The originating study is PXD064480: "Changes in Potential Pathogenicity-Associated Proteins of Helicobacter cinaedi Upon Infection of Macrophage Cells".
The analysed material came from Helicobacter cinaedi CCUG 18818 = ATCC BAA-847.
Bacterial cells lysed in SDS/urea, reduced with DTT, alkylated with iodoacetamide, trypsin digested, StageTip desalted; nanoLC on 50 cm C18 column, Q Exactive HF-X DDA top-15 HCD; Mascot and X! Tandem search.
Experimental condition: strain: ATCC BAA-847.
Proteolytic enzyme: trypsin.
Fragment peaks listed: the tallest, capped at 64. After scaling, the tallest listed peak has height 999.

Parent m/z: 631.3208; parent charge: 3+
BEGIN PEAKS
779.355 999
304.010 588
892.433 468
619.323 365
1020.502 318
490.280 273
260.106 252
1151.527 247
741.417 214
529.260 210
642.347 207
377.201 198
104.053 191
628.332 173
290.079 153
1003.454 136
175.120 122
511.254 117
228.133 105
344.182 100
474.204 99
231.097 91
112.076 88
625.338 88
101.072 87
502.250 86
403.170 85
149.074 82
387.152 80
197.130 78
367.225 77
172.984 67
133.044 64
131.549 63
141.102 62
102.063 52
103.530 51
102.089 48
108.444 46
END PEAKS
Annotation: {"imm(Q)": 101.072, "imm(M)": 104.053, "imm(C(cam))": 133.044, "y1": 175.120, "b2": 228.133, "int(TE)": 231.097, "int(MQ)": 260.106, "int(C(+57.02)E)": 290.079, "int(TEL)": 344.182, "y3": 377.201, "int(C(+57.02)ELA)": 474.204, "y4": 490.280, "b5-H2O": 511.254, "b5": 529.260, "y5": 619.323, "b6": 642.347, "b7": 741.417, "y6": 779.355, "y7": 892.433, "y8-NH3": 1003.454, "y8": 1020.502, "y9": 1151.527}
Assignment: INATELVMQIC(+57.02)ELAMR
How sure: confident, 99%
Runners-up: n/a
Mods: carbamidomethylation on C11 | Molecular formula: C79H138N22O25S3 | Monoisotopic mass: 1890.9366 Da | Backbone bonds with an ion: 11 of 15 | Taxon: Helicobacter cinaedi